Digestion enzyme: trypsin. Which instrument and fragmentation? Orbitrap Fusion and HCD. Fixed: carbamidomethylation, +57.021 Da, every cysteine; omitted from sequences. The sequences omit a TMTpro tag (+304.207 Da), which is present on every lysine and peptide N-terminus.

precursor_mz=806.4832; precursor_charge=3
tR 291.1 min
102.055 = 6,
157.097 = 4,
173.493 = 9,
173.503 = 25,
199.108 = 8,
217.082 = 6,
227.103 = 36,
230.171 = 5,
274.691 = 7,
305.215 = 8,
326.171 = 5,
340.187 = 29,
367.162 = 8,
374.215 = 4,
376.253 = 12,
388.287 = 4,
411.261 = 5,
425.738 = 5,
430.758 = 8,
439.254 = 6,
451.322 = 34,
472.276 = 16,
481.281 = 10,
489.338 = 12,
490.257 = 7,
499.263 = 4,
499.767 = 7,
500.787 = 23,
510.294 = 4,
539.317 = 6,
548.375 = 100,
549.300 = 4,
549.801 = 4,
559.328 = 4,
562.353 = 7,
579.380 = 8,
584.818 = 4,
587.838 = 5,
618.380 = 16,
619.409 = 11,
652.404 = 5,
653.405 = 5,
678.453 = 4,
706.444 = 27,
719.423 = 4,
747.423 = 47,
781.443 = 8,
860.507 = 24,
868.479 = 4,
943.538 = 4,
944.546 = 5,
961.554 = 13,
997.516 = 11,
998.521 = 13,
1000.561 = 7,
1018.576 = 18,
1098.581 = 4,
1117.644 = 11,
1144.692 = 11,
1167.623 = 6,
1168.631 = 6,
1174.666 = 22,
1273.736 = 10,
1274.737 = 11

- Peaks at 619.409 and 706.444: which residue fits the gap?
  A gap of 87.035 fits serine (S), residue mass 87.032.

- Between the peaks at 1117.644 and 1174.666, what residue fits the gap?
  gap=57.022; residue=glycine (G); residue mass=57.021

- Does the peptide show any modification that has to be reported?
  No, none to report.

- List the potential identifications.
  AIEEITGVGVPELVSAPK (confidence 90%)

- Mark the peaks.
  451.322 y1
548.375 y2
274.691 y2^2+
619.409 y3
706.444 y4
1144.692 y8
376.253 b1
489.338 b2
618.380 b3
747.423 b4
860.507 b5
961.554 b6
1018.576 b7
1117.644 b8
1174.666 b9
1273.736 b10
943.538 b6-H2O
1000.561 b7-H2O
719.423 a4
157.097 internal-GV
199.108 internal-PE-CO
227.103 internal-PE
326.171 internal-VPE
340.187 internal-PEL
439.254 internal-VPEL
102.055 imm. E
305.215 intact tag
1274.737 b10 13C
Further peaks fit a co-eluting peptide: AYLESEVAISEELVQK, charge 3, m/z 806.12; its peaks: b2 539.317, y2 579.380, b3 652.404, y3 678.453, b4 781.443, b5 868.479, b6 997.516, b8 1167.623